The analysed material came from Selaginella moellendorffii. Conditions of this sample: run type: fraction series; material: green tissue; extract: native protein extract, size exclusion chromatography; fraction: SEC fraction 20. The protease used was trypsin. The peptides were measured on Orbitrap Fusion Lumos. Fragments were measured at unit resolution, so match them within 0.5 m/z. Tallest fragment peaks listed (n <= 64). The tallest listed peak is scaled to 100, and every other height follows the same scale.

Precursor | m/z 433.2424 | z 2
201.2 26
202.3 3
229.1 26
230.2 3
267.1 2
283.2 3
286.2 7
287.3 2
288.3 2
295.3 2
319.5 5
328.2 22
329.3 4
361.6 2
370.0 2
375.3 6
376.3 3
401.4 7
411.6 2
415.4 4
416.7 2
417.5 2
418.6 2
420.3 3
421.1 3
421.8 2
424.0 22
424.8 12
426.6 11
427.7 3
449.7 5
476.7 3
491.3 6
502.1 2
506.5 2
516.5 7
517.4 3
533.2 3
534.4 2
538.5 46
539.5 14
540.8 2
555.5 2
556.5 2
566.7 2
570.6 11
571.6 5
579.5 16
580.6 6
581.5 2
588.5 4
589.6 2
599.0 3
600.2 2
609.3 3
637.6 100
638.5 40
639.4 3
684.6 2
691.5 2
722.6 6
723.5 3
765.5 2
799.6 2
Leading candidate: DIVYSLR (98%)
Elemental formula: C39H64N10O12 | Precursor neutral mass: 864.470 Da | Residues whose order the peaks leave open: D1-I2
Ion assignments:
201.2  a2
229.1  b2
288.3  y2
328.2  b3
375.3  y3
424.0  precursor-H2O²⁺
491.3  b4
538.5  y4
539.5  y4+i
637.6  y5
638.5  y5+i
691.5  b6